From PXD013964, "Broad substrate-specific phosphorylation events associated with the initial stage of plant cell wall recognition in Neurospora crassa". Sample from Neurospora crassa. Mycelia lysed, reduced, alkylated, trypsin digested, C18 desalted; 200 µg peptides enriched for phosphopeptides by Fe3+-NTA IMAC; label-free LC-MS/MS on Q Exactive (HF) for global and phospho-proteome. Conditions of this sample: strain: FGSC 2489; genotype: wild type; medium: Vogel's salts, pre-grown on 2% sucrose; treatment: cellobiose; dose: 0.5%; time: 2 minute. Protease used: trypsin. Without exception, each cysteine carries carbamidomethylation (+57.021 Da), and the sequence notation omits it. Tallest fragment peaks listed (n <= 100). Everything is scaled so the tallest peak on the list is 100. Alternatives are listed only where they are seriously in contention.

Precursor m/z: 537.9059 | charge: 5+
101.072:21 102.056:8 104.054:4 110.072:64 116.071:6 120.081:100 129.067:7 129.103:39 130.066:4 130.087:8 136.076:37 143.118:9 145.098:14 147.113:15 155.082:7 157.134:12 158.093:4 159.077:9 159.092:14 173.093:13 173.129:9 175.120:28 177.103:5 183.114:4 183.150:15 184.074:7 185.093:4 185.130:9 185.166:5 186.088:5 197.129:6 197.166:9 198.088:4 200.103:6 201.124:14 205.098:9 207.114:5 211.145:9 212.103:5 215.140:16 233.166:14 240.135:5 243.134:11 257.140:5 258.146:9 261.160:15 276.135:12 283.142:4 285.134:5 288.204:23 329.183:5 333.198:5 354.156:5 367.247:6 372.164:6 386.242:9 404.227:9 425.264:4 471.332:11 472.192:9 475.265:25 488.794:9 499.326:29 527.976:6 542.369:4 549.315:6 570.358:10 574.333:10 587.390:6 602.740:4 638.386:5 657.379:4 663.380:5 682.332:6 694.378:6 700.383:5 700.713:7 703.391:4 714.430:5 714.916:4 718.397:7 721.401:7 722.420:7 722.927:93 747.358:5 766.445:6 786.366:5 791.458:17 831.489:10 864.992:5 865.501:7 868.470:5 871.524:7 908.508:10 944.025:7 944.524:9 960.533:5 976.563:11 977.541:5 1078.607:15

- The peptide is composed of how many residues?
  The peptide has 24 residues.

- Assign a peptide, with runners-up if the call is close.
  KLSGLAQTASFHPLRPLFFVATQR 0.99

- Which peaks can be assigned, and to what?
  101.072: immonium Q; 110.072: immonium H; 120.081: immonium F; 145.098: internal-TA-CO; 155.082: internal-TA-H2O; 157.134: internal-LA-CO; 158.093: y1-NH3; 159.077: internal-AS; 173.093: internal-TA; 173.129: internal-LS-CO; 175.120: y1; 183.114: internal-LS-H2O; 183.150: internal-PL-CO; 185.130: internal-LA; 200.103: internal-AQ; 201.124: internal-LS; 211.145: internal-PL; 233.166: internal-LF-CO; 240.135: internal-LSG-H2O; 257.140: internal-FH-CO; 258.146: internal-LSG; 261.160: internal-LF; 285.134: internal-FH; 329.183: internal-SGLA; 367.247: internal-PLR; 386.242: b4; 404.227: y3; 471.332: a5; 475.265: y4; 499.326: b5; 527.976: y13(3+); 542.369: a6; 570.358: b6; 574.333: y5; 703.391: y6-H2O; 721.401: y6; 722.927: y12(2+); 791.458: y13(2+); 864.992: y14(2+); 865.501: y14(2+) 13C; 868.470: y7; 908.508: y15(2+); 944.025: y16(2+); 944.524: y16(2+) 13C; 1078.607: y9

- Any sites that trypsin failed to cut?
  1 (after K1).

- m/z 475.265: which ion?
  Ion y4 is the peak at m/z 475.265: the last 4 residues (ATQR), charge 1+.

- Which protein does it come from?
  Ribosome biogenesis protein erb1 (erb1, Q7SEM3), residues 609 to 632.